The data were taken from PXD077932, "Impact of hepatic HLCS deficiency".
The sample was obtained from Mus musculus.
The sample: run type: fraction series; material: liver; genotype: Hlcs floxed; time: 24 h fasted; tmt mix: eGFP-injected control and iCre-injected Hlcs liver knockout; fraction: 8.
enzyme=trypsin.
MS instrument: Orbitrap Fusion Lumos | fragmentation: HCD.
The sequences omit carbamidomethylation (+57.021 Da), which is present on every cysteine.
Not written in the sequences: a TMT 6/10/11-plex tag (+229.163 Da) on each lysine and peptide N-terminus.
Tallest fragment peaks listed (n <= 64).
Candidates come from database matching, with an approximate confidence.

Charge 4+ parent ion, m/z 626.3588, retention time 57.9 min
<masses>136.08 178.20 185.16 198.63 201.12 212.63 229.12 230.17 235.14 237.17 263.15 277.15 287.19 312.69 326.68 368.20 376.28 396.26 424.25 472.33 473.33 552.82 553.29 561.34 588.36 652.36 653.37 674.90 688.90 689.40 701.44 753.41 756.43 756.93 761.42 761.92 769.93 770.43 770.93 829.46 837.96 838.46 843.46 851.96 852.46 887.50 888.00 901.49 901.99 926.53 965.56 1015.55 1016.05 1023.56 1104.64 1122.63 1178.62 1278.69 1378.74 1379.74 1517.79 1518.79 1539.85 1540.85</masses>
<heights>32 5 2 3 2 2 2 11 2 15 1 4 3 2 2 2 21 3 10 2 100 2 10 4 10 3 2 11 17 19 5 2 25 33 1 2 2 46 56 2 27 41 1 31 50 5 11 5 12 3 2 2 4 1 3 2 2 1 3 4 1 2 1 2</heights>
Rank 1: GHEVTVLRPSAYYVLDPK (very high, 99%)
Modifications: only the fixed ones
Mass error: +0.5 ppm
Bond coverage: 15 of 17
Measured neutral mass: 2501.406 Da
Labelled peaks:
imm(Y)	136.08
int. VT	201.12
b2^2	212.63
int. EV	229.12
whole tag	230.17
y2^2	237.17
b3^2	277.15
b1	287.19
b4^2	326.68
b5-H2O^2	368.20
y1	376.28
a2	396.26
b2	424.25
y2	473.33
b8-NH3^2	552.82
b3	553.29
b8^2	561.34
y3	588.36
b4	652.36
b10^2	653.37
b11^2	688.90
b11^2 13C	689.40
y4	701.44
b5	753.41
b12-H2O^2	761.42
b12-NH3^2	761.92
b12^2	770.43
b12^2 13C	770.93
b13^2	851.96
b13^2 13C	852.46
b14^2	901.49
b7	965.56
b16^2	1015.55
b16^2 13C	1016.05
b8-NH3	1104.64
b12	1539.85
b12 13C	1540.85